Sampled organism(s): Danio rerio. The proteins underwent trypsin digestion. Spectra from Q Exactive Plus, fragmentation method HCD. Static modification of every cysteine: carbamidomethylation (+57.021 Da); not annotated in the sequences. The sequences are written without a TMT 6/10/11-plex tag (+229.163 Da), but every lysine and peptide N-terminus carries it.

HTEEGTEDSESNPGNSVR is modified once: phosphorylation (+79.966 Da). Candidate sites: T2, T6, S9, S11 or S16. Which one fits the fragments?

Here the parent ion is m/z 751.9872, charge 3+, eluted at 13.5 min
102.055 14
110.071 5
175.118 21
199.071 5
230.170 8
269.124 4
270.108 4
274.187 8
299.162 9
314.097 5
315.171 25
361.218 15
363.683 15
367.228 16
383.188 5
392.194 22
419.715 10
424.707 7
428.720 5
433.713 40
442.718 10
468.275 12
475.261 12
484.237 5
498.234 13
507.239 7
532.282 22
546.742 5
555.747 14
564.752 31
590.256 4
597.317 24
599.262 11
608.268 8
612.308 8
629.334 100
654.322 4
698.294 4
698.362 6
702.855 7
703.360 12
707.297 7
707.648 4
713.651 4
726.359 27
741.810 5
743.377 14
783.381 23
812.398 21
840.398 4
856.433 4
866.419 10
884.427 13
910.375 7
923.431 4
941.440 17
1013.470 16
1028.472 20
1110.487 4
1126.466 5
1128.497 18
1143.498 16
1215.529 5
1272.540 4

Result: site S11, HTEEGTEDSES[+79.9663]NPGNSVR. Compatible with b9(2+) at 608.268, y8 at 910.375 and b9 at 1215.529: S11. Not compatible: S9. ion(s): b8(2+) at 564.752, b7 at 1013.470 and b8 at 1128.497 | fits: S11 | does not fit: T6. y6(2+) at 315.171, y5 at 532.282 and y6 at 629.334 can be matched with the modification on S11, but not with it on S16.

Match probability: 0.99
Labelled peaks: {"175.118": "y1", "274.187": "y2", "361.218": "y3", "475.261": "y4", "532.282": "y5", "629.334": "y6", "315.171": "y6(2+)", "743.377": "y7", "910.375": "y8", "367.228": "b1", "468.275": "b2", "597.317": "b3", "299.162": "b3(2+)", "726.359": "b4", "363.683": "b4(2+)", "783.381": "b5", "392.194": "b5(2+)", "884.427": "b6", "442.718": "b6(2+)", "1013.470": "b7", "507.239": "b7(2+)", "1128.497": "b8", "564.752": "b8(2+)", "1215.529": "b9", "608.268": "b9(2+)", "612.308": "y6-17", "812.398": "y8-98", "941.440": "y9-98", "1028.472": "y10-98", "1143.498": "y11-98", "1272.540": "y12-98", "383.188": "b5-18(2+)", "866.419": "b6-18", "433.713": "b6-18(2+)", "498.234": "b7-18(2+)", "1110.487": "b8-18", "555.747": "b8-18(2+)", "599.262": "b9-18(2+)", "707.297": "b11-98(2+)", "698.362": "a4", "856.433": "a6", "269.124": "int(NPG)", "102.055": "immonium E", "110.071": "immonium H", "230.170": "tag ion"}